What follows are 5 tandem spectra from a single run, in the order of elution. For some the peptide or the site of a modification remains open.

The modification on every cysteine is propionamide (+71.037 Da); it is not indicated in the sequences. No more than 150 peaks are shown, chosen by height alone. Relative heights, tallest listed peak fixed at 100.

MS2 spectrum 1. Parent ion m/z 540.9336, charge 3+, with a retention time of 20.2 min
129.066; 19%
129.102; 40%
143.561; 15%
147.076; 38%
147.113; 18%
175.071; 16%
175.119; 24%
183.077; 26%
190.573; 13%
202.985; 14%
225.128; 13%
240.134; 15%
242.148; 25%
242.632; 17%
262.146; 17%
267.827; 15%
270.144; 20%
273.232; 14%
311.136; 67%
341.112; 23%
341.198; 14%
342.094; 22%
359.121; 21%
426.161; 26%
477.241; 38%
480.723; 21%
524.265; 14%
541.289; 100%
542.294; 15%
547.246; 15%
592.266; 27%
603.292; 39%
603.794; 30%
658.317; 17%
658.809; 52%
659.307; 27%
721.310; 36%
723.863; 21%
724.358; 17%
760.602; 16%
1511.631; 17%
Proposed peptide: SSLQLDQKEDSQSR
Reliability: 0.90
Calculated mass: 1619.7751 Da; Precursor mass error: +2.4 ppm; Intensity explained: 42%; From protein: ArfGAP with SH3 domain, ankyrin repeat and PH domain 1 (ASAP1, E1B7Z1); Location: 293-306
Ions assigned: 147.08 a2, 175.07 b2, 175.12 y1, 242.15 int(LQ), 270.14 b3-H2O, 477.24 y4, 480.72 y8-NH3^2, 592.27 y5, 603.29 y10^2, 603.79 y10^2 13C, 658.32 y11-H2O^2, 658.81 y11-NH3^2, 659.31 y11-NH3^2 13C, 721.31 y6, 723.86 y12^2

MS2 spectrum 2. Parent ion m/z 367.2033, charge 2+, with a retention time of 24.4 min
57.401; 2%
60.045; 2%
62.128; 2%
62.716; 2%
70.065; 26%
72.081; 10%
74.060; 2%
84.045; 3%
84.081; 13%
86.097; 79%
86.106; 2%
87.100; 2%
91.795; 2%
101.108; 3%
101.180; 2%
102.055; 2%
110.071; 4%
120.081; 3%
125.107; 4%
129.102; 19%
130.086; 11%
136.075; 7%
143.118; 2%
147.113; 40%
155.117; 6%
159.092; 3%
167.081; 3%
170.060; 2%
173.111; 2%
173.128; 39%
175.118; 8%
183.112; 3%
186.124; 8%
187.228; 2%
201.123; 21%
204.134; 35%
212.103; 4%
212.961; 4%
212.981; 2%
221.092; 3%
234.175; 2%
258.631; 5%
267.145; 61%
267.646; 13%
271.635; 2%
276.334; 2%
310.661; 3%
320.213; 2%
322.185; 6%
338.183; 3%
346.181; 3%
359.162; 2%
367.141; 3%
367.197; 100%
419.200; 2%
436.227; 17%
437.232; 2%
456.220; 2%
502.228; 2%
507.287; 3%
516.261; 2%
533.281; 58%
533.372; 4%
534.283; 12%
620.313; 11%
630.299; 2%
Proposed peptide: none found

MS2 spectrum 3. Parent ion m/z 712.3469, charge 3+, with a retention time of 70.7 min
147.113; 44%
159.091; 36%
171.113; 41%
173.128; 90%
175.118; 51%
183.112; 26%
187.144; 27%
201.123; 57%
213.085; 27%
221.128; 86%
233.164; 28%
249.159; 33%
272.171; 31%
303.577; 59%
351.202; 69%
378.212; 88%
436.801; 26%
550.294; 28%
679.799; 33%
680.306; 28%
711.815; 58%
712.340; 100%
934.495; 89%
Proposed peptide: unknown

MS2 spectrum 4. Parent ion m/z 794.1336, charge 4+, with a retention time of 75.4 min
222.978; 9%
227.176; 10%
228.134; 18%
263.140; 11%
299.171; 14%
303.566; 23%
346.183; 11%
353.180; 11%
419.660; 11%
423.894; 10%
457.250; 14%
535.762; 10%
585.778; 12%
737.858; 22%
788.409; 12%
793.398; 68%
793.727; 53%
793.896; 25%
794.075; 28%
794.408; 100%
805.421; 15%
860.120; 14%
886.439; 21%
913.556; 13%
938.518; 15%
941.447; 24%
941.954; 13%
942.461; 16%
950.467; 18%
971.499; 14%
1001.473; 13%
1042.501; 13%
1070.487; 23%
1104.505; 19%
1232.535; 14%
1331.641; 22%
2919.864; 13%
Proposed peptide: YPGWLSPEACVQAVQAAVQYPYDM(ox)GSKK
Reliability: 0.60
Ions assigned: 299.17 int(VQA), 886.44 y16^2, 941.45 y8, 950.47 y17^2, 1001.47 b9, 1104.51 y9, 1331.64 y11

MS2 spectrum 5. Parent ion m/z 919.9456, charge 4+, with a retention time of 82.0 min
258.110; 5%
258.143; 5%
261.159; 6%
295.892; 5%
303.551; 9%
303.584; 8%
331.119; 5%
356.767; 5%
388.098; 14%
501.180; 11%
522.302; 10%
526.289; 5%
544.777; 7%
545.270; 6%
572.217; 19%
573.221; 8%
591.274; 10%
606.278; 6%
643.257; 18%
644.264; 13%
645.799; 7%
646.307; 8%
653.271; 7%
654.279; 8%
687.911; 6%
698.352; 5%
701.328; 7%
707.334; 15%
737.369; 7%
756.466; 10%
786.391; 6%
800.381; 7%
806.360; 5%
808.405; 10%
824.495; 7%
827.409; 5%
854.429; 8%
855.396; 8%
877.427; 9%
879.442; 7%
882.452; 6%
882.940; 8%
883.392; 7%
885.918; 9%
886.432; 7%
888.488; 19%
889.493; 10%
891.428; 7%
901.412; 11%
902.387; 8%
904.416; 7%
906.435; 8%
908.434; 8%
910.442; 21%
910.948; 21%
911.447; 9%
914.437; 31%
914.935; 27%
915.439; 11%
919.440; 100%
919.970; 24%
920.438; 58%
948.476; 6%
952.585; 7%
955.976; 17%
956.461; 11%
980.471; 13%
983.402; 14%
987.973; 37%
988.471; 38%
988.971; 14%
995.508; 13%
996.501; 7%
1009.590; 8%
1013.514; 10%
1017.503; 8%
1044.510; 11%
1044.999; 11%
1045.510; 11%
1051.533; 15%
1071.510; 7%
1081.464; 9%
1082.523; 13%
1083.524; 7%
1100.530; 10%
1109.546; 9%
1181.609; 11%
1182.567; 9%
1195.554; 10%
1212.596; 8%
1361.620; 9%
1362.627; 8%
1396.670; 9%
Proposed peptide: unidentified

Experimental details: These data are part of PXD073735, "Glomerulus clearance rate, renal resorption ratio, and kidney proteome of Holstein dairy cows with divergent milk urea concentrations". The sample was taken from Bos taurus. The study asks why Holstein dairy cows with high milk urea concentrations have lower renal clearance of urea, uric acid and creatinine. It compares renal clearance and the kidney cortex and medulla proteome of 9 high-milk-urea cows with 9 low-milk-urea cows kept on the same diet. Sample conditions: strain: German Holstein; material: kidney cortex and medulla; medium: total mixed ration, 15% crude protein. Protease for the digest: trypsin. Instrument of acquisition: Q Exactive HF.